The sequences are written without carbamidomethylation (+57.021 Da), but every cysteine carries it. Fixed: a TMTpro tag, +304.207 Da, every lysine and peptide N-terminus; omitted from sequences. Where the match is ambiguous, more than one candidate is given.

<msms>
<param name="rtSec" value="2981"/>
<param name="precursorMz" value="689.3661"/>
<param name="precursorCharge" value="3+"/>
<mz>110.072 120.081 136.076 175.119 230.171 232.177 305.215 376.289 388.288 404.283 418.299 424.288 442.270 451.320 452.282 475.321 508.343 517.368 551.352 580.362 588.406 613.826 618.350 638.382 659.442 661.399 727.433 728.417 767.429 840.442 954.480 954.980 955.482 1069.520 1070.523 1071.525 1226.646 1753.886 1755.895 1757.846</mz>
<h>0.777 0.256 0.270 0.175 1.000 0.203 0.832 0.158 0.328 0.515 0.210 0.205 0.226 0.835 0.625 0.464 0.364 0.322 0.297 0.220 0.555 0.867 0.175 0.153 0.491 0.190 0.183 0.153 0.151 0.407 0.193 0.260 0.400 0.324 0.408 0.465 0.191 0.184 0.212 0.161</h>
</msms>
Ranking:
#1 FVSSN(deam)GGGGDRFEK | confident, 99%
Cleavages seen: 9 of 13 | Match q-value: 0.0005 | Observed mass: 2065.076 Da | Order not fixed by the main ion series: S4-N5, G8-D10
Identified fragments: 120.081 is imm(F); 305.215 is tag ion; 424.288 is a1; 442.270 is y4^2; 451.320 is y1; 452.282 is b1; 551.352 is b2; 580.362 is y2; 613.826 is y9^2; 638.382 is b3; 727.433 is y3; 840.442 is b5; 954.480 is b7; 1226.646 is y9

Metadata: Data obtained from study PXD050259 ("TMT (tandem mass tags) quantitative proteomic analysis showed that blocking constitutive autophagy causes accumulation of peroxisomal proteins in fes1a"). The sample was obtained from Arabidopsis thaliana. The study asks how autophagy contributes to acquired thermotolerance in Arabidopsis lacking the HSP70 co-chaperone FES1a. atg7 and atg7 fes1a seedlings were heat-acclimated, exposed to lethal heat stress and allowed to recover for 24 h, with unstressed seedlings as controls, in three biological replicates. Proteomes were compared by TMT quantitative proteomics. Conditions of this sample: material: seedlings; medium: MS solid medium. The protease used was trypsin. How were the spectra acquired? On Q Exactive HF, using HCD.